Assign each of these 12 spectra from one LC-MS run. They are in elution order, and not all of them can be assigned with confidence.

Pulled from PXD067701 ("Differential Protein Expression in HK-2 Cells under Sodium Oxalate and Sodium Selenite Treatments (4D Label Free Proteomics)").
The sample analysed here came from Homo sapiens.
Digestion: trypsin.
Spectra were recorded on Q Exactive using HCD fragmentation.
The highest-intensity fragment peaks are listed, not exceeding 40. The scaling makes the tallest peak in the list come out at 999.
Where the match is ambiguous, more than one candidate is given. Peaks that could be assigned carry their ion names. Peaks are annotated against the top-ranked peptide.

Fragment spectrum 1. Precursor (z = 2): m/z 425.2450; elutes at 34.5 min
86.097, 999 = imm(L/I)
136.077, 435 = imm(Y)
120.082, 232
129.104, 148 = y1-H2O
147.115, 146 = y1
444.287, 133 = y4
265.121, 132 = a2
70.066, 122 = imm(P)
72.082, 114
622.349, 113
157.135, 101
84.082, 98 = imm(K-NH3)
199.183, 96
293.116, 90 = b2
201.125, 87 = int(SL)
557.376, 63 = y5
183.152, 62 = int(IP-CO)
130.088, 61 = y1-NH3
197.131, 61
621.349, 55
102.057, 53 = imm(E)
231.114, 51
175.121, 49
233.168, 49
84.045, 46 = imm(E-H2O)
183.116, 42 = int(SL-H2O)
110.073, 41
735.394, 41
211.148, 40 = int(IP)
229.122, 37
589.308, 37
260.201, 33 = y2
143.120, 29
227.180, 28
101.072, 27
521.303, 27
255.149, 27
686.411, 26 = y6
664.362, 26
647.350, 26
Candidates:
#1 YEIPSLK (98%)
Share of listed intensity explained: 69% | Bond coverage: 5 of 6 | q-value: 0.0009 | Specificity: one end was not made by the enzyme | Order not shown by the fragments: P4-S5

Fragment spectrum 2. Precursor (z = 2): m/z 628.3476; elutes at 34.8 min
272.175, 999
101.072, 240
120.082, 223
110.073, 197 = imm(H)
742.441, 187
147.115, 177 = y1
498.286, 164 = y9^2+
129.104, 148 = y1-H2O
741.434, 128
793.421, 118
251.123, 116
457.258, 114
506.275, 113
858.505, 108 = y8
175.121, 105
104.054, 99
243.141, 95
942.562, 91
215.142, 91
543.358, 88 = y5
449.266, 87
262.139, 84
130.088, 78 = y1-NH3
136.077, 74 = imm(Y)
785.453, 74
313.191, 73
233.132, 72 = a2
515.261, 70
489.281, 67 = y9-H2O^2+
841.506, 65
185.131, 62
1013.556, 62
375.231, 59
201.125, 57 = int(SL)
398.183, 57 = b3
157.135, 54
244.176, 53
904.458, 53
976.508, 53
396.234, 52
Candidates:
#1 PYHSEVPVSLK (75%)
#2 other (25%)

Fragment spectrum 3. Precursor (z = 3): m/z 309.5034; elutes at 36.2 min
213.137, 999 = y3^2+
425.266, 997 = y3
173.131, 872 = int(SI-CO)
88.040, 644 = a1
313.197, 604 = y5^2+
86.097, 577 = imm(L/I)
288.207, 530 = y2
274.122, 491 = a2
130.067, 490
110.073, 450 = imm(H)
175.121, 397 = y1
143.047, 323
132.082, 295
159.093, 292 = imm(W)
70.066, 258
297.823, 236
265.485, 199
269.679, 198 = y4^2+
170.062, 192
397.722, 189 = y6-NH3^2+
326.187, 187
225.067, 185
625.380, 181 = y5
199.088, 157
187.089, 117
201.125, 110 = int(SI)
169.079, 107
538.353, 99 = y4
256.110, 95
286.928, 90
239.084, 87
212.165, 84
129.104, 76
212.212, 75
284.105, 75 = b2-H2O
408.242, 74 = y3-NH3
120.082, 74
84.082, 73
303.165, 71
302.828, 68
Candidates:
#1 DWSIHLR (99%)
Share of listed intensity explained: 69% | Bond coverage: 5 of 6 | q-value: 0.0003 | Specificity: one end was not made by the enzyme | Order not shown by the fragments: D1-W2

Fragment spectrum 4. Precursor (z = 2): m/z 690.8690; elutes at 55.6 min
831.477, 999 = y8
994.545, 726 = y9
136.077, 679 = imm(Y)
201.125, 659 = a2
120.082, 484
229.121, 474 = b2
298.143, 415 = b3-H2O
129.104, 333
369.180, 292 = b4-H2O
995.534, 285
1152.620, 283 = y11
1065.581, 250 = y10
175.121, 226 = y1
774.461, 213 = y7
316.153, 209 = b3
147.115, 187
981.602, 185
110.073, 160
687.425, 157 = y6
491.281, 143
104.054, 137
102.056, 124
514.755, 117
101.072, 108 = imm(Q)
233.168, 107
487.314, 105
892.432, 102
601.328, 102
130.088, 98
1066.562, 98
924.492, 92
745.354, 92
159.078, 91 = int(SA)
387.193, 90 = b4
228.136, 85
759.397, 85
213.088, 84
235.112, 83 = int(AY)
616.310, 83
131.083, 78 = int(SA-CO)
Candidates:
#1 DLSAYGSSIQALR (99%)
Share of listed intensity explained: 65% | Bond coverage: 7 of 12 | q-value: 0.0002 | Specificity: one end was not made by the enzyme | Order not shown by the fragments: D1-L2, S8-L12

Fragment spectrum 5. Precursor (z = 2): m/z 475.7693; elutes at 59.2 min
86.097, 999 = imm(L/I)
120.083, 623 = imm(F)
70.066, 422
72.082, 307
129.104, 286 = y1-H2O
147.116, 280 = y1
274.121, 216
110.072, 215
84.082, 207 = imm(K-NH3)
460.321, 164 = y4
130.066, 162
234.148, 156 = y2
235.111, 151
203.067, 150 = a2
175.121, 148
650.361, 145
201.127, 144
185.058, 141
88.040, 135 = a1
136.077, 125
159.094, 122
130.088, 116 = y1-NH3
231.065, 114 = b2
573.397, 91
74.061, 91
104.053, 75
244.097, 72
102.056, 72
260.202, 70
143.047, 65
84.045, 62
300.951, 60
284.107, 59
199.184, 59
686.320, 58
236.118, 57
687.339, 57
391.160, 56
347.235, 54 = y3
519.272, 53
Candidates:
#1 DDFILISK (95%)
Share of listed intensity explained: 49% | Bond coverage: 5 of 7 | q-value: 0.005 | Specificity: one end was not made by the enzyme | Order not shown by the fragments: F3-I4

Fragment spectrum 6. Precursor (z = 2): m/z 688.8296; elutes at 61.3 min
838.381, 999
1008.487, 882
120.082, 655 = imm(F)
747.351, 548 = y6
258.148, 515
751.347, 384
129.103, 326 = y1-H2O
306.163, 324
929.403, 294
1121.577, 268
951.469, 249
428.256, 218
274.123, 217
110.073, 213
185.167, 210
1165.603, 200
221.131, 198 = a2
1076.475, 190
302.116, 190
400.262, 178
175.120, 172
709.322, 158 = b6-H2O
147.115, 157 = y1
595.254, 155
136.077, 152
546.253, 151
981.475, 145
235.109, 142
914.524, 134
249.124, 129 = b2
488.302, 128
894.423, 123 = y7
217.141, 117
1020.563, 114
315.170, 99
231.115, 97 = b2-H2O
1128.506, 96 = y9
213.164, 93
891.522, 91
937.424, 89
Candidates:
#1 FTFSFPC(cam)QQSK (80%)
#2 other (20%)

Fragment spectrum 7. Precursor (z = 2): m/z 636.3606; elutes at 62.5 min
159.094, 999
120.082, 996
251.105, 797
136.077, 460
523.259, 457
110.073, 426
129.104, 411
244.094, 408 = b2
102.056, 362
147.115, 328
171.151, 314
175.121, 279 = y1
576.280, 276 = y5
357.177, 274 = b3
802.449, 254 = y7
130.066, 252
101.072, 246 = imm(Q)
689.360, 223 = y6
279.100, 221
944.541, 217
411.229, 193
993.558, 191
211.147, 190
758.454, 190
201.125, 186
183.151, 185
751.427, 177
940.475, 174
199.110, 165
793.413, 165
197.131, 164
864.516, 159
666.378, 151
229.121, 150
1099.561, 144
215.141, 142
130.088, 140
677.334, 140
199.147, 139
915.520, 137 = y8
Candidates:
#1 DQLLLLGQTDR (99%)
Share of listed intensity explained: 18% | Bond coverage: 6 of 10 | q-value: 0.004 | Specificity: one end was not made by the enzyme | Order not shown by the fragments: D1-Q2, G7-D10

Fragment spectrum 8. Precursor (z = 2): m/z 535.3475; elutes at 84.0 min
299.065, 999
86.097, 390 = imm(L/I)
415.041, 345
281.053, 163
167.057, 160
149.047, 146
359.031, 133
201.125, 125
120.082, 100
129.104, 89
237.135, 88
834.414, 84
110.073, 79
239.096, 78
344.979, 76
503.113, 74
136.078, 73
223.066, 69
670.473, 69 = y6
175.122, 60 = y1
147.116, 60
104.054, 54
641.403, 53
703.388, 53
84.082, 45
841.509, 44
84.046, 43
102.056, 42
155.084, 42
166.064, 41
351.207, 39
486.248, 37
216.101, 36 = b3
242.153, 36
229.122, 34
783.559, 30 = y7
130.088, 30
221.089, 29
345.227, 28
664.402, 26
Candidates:
#1 SGAALGVLILR (45%)
#2 other (55%)

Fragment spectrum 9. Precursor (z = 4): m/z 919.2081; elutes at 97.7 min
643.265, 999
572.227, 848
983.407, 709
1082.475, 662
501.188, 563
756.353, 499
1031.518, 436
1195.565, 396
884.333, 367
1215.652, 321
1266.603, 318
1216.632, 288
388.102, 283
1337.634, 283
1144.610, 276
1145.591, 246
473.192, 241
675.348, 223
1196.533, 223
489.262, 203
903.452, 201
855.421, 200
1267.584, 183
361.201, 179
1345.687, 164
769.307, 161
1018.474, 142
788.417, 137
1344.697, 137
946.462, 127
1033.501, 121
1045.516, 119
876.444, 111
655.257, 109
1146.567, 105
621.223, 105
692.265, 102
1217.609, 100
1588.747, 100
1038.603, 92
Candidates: no confident match

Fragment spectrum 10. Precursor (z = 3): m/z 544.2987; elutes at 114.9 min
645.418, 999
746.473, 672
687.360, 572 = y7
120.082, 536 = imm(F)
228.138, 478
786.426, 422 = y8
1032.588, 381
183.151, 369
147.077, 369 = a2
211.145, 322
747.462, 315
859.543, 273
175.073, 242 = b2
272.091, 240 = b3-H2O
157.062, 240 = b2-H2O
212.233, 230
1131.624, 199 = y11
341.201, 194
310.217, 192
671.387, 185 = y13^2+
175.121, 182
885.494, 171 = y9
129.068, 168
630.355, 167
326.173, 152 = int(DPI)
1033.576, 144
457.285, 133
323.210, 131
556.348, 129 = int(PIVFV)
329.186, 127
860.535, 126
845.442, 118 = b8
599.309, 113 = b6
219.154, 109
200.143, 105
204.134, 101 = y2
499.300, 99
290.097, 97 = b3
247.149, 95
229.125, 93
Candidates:
#1 SSDPIVFVVGAFAHGK (99%)
Share of listed intensity explained: 39% | Bond coverage: 8 of 15 | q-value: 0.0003 | Specificity: one end was not made by the enzyme | Order not shown by the fragments: P4-I5, G10-H14, G15-K16

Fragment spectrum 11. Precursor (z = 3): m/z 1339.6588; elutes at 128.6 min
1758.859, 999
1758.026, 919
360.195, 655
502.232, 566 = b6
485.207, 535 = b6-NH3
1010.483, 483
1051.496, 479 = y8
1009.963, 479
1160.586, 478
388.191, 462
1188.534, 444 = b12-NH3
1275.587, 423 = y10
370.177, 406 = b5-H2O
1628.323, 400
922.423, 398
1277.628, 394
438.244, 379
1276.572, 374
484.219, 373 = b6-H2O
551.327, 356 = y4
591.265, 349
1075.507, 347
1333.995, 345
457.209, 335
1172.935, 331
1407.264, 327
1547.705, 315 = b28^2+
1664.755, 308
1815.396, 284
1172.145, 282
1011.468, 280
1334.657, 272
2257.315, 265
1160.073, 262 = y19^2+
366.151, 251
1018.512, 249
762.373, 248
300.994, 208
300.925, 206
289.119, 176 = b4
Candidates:
#1 SGSGVNPYC(cam)GLIEEAYGLDKIEFLQSHENQEIYQK via the M+1 peak (35%)
#2 SGSGVNPYC(cam)GLIEEAYGLDKIEFLQSHEN(deam)QEIYQK (10%)
#3 SGSGVNPYC(cam)GLIEEAYGLDKIEFLQ(deam)SHENQEIYQK (10%)
#4 other (45%)

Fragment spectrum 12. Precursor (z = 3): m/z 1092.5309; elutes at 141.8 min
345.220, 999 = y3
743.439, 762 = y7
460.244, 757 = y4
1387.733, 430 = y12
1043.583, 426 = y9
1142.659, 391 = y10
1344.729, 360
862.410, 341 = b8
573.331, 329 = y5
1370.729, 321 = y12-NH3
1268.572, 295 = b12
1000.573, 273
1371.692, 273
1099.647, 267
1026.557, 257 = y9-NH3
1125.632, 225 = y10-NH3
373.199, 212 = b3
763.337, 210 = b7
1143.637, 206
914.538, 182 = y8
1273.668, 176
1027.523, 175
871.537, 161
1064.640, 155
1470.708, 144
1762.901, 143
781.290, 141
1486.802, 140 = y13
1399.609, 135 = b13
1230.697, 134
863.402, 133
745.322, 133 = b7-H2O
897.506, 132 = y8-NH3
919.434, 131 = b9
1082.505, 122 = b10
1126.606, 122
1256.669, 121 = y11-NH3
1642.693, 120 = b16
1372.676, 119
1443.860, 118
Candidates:
#1 IMQSSSEVGYDAMAGDFVNMVEK(carb)GIIDPTK (90%)
Share of listed intensity explained: 70% | Bond coverage: 17 of 29 | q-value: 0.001 | Order not shown by the fragments: I1-Q3, S4-E7, D11-A12, A14-D16, N19-M20, G24-I25, P28-K30